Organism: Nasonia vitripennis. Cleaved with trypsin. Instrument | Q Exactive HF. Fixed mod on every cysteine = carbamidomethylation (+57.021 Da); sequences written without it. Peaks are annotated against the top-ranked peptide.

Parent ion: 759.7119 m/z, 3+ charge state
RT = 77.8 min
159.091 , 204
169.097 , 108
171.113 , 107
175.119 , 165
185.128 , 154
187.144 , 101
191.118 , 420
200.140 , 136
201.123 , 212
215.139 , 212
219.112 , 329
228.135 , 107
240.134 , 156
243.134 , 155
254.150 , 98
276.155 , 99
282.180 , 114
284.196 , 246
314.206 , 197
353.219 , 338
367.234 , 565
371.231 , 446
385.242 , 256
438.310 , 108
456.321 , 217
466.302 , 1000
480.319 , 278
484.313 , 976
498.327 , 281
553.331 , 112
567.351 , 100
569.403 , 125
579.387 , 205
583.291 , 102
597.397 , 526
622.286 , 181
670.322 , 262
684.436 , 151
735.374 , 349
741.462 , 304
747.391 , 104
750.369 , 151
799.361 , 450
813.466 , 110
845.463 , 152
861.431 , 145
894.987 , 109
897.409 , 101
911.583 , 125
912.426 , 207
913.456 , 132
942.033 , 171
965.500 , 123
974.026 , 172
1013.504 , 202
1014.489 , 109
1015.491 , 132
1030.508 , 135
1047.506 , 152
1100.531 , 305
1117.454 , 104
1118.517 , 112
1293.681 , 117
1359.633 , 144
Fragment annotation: 191.118 (a_2); 219.112 (b_2); 583.291 (y_5); 670.322 (y_6); 799.361 (y_7); 965.500 (y_17++); 1013.504 (y_9); 1015.491 (b_18++); 1100.531 (y_10); 1359.633 (y_12)
Peptide matches:
1. FAETLEKVCVSTIESGFMTK (confidence 90%)
Mods: only the fixed ones; Molecular formula: C100H161N23O33S2; Precursor error: +3.1 ppm; Intensity explained: 18%; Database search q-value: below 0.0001; Organism: Nasonia vitripennis; Observed mass: 2276.114 Da